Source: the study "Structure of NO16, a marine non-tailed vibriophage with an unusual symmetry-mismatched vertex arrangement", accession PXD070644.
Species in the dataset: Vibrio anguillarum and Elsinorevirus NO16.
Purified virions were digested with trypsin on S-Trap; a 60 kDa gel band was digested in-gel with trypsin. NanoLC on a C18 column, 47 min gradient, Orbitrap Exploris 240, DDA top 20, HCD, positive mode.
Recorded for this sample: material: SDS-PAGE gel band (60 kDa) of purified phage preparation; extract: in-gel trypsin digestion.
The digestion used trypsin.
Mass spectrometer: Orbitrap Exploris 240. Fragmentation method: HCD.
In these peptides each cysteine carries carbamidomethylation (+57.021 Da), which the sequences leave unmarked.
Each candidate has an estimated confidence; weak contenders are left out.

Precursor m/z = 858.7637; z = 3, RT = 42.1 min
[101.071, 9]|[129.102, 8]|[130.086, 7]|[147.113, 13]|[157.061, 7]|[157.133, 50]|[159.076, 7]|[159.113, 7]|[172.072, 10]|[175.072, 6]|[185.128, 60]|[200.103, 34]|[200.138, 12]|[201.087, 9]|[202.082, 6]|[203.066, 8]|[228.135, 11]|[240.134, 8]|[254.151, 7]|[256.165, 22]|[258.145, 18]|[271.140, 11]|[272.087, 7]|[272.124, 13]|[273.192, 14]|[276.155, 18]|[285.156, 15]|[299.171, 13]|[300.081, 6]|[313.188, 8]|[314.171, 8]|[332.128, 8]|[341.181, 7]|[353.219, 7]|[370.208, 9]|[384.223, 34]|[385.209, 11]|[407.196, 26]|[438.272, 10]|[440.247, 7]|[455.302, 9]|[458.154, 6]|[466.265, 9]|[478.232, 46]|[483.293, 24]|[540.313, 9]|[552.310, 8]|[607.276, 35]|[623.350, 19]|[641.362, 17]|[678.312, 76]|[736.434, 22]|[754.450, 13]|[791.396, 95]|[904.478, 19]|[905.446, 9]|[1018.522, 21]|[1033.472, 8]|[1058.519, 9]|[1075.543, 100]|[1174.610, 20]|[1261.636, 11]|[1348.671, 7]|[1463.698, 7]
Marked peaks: no ion series assigned
Peptide call: not identified
Neutral mass: 2573.269 Da